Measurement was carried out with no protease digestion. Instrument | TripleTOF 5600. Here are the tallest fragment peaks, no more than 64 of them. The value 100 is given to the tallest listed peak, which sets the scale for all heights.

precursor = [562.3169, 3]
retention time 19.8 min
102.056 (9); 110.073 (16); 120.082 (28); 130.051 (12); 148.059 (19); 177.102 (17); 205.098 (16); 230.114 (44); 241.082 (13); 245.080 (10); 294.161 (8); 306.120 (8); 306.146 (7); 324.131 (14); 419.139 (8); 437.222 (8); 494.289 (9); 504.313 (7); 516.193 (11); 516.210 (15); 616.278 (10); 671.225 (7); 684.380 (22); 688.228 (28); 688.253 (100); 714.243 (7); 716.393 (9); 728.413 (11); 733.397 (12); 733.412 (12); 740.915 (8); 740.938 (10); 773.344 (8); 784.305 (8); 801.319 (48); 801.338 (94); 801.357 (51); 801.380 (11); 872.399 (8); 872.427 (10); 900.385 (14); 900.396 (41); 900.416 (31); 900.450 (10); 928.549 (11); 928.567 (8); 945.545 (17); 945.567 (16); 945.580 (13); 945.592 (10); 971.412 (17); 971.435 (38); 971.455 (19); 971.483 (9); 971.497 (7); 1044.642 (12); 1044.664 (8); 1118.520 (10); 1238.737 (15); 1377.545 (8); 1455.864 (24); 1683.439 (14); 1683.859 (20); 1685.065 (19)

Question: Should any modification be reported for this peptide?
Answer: None to report.

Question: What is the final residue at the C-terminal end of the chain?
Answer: Asparagine, N.

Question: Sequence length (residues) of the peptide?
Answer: It has 15 residues.

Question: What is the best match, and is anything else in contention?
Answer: GFIEGHVVIPRIHPN
Match confidence: 0.99
Other candidates: none

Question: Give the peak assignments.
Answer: imm. E at 102.06, imm. H at 110.07, imm. F at 120.08, a2+ at 177.10, b2+ at 205.10, y2+ at 230.11, internal GHV at 294.16, internal EGH-H2O at 306.12, internal EGH at 324.13, internal IEGH at 437.22, y13+++ at 494.29, internal PRIH at 504.31, y12++ at 684.38, y6-NH3+ at 716.39, b13++ at 728.41, y6+ at 733.41, y13++ at 740.92, y8-NH3+ at 928.55, y8+ at 945.57, y9+ at 1044.64, y11+ at 1238.74, b13+ at 1455.86
Probably mixed in: RDEDGDLVAFSSDEE/3 at m/z 561.91, with y1+ at 148.06, b4+ at 516.21, b6+ at 688.25, y7+ at 784.31, b7+ at 801.34, b8+ at 900.42, b9+ at 971.46, b10+ at 1118.52